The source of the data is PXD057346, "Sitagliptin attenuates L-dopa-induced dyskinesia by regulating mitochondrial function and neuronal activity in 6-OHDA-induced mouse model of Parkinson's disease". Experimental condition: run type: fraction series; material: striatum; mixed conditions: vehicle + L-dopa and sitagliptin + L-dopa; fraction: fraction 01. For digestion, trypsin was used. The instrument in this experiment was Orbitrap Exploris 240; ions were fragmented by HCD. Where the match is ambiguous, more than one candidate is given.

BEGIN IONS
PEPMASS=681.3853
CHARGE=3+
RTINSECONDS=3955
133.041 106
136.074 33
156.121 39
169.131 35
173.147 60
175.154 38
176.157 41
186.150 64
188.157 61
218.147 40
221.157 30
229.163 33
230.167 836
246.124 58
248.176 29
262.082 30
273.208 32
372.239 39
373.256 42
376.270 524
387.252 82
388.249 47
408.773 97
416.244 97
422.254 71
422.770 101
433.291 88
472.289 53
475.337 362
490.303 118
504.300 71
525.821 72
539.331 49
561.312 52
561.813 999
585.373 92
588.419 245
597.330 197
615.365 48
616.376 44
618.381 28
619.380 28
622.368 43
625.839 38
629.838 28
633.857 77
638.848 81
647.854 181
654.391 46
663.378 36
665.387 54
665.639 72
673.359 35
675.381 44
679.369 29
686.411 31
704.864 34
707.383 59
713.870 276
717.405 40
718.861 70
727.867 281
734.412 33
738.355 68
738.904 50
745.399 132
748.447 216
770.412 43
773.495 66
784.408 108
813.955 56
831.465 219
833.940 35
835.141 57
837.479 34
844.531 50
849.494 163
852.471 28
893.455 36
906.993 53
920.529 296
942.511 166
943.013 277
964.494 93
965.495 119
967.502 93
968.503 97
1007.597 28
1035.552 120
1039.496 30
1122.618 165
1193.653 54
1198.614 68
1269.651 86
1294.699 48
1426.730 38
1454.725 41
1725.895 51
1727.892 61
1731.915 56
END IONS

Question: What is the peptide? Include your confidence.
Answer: (tmt)-WK(tmt)AYDATC(cam)LVK(tmt) - 0.99

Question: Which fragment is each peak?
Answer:
m/z 133.041: immonium C(cam)
m/z 136.074: immonium Y
m/z 230.167: cleaved tag
m/z 262.082: int(TC(cam))
m/z 376.270: y1
m/z 387.252: b2 2+
m/z 388.249: a1
m/z 416.244: b1
m/z 422.770: b3 2+
m/z 475.337: y2
m/z 504.300: b4 2+
m/z 561.813: b5 2+
m/z 588.419: y3
m/z 597.330: b6 2+
m/z 638.848: b7-H2O 2+
m/z 647.854: b7 2+
m/z 675.381: precursor-H2O 3+
m/z 707.383: int(K(tmt)AYD)
m/z 718.861: b8-H2O 2+
m/z 727.867: b8 2+
m/z 748.447: y4
m/z 773.495: b2
m/z 784.408: b9 2+
m/z 813.955: y10 2+
m/z 833.940: b10 2+
m/z 844.531: b3
m/z 849.494: y5
m/z 920.529: y6
m/z 1007.597: b4
m/z 1035.552: y7
m/z 1122.618: b5
m/z 1193.653: b6
m/z 1198.614: y8
m/z 1269.651: y9
m/z 1294.699: b7
m/z 1426.730: a8
m/z 1454.725: b8

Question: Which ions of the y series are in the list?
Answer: y1, y2, y3, y4, y5, y6, y7, y8, y9 and y10.